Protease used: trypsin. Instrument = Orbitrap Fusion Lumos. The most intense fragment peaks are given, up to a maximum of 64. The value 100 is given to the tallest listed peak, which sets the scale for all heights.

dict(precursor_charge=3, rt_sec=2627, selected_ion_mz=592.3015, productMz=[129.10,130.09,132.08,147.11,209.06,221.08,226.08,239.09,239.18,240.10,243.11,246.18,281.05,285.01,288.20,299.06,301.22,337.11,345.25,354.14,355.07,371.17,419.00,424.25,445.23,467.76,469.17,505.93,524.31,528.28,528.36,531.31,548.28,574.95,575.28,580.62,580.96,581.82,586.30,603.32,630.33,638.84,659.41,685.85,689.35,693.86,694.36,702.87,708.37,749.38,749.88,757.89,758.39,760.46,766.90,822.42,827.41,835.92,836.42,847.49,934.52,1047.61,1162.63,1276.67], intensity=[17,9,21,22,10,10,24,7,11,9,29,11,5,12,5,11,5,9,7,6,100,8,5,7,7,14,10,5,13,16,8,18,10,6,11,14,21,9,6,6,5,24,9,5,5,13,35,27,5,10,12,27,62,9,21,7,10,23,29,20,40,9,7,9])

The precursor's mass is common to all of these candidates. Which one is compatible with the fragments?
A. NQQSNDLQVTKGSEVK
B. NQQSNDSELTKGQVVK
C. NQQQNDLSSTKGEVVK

C fits best. A count of matched b and y ions gives 8 for A, 7 for B and 20 for C.

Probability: 99%
Assignments: 129.10 -> y1-H2O | 130.09 -> y1-NH3 | 147.11 -> y1 | 226.08 -> b2-NH3 | 243.11 -> b2 | 246.18 -> y2 | 345.25 -> y3 | 354.14 -> b3-NH3 | 371.17 -> b3 | 424.25 -> y8 2+ | 467.76 -> y9 2+ | 524.31 -> y10 2+ | 531.31 -> y5 | 581.82 -> y11 2+ | 586.30 -> precursor-H2O 3+ | 630.33 -> y12-NH3 2+ | 638.84 -> y12 2+ | 659.41 -> y6 | 693.86 -> y13-H2O 2+ | 694.36 -> y13-NH3 2+ | 702.87 -> y13 2+ | 757.89 -> y14-H2O 2+ | 758.39 -> y14-NH3 2+ | 760.46 -> y7 | 766.90 -> y14 2+ | 822.42 -> y15-NH3 2+ | 847.49 -> y8 | 934.52 -> y9 | 1047.61 -> y10 | 1162.63 -> y11 | 1276.67 -> y12